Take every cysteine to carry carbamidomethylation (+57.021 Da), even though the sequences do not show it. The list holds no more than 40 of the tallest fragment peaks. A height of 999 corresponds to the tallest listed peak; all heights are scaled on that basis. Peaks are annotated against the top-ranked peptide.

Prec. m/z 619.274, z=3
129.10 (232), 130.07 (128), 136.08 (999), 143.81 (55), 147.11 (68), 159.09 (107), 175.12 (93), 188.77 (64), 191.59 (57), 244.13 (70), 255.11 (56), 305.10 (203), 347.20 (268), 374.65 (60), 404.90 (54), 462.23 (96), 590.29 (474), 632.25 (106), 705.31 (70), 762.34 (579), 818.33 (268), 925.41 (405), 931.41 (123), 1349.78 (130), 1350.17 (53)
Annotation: 175.12 -> y(1), 347.20 -> y(3), 462.23 -> y(4), 590.29 -> y(6), 705.31 -> y(7), 762.34 -> y(8), 925.41 -> y(9), 244.13 -> b(2), 632.25 -> b(6), 818.33 -> b(7), 931.41 -> b(8), 136.08 -> imm Y, 159.09 -> imm W
Proposed sequence: KDDASDWLYGDGADATR (confidence 0.99)
Explained intensity: 76%
Backbone bonds with an ion: 10 of 16
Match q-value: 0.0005
Protein: Uncharacterized protein (SMACR_08187, A0A8S8ZLK3)
Protein positions: 725-741
Protein's organism: Sordaria macrospora

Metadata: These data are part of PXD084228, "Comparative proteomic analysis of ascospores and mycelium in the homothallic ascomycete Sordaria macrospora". Sample: Sordaria macrospora. The proteins were cleaved with trypsin. Fragmentation by HCD; spectra measured on Q Exactive HF.